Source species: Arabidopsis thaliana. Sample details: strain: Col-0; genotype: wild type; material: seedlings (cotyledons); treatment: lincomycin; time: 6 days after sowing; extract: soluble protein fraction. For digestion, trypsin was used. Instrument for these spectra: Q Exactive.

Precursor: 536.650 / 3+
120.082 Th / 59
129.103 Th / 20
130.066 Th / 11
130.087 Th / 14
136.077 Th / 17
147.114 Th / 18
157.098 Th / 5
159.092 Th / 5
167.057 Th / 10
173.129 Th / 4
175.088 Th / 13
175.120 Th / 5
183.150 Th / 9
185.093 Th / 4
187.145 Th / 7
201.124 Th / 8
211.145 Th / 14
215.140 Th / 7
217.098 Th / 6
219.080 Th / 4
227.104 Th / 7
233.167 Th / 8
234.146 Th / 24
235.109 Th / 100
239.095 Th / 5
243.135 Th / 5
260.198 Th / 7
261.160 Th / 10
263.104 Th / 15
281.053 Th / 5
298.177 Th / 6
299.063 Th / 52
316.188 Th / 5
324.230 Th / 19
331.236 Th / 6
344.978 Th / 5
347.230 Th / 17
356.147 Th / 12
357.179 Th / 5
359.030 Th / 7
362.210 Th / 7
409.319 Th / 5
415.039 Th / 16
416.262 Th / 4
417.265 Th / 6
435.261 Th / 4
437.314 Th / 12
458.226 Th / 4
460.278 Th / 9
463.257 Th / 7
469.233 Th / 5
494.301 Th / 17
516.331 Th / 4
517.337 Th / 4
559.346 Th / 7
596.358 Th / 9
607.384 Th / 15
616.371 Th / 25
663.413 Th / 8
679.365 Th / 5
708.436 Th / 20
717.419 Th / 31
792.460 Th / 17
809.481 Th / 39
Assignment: LPLLPEEVTGVEALK
Probability: 99%
Mods: none
Monoisotopic mass: 1606.9182 Da
Precursor neutral mass: 1606.928 Da
Ions assigned:
147.114: y1
260.198: y2
331.236: y3
460.278: y4
559.346: y5
616.371: y6
717.419: y7
211.145: b2
324.230: b3
437.314: b4
663.413: b6
792.460: b7
129.103: y1-18
130.087: y1-17
183.150: a2
409.319: a4
356.147: int PEE
357.179: int GVEA
469.233: int LPEE